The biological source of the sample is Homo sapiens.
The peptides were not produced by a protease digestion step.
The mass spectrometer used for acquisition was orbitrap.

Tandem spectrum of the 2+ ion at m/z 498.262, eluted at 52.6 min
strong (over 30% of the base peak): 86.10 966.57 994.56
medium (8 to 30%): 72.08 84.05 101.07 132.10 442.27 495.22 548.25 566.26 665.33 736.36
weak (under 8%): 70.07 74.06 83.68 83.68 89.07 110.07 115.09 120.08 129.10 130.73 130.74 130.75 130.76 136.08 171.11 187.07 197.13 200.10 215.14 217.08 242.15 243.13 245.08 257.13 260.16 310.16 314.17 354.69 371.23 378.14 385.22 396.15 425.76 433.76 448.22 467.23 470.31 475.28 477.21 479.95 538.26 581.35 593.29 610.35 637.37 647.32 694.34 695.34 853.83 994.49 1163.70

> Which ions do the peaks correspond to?
y(1) 132.10
y(2) 260.16
b(3) 396.15
b(4) 495.22
b(5) 566.26
b(6) 665.33
b(7) 736.36
y(2)-H2O 242.15
y(2)-NH3 243.13
y(3)-NH3 314.17
b(3)-H2O 378.14
b(4)-H2O 477.21
b(5)-H2O 548.25
b(6)-H2O 647.32
a(4) 467.23
a(5) 538.26
V immonium 72.08
E-H2O immonium 84.05
L/I immonium 86.10
Q immonium 101.07
H immonium 110.07

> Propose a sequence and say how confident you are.
EEHVAVAQL
Estimated probability: 99%

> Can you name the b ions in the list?
b3, b4, b5, b6 and b7.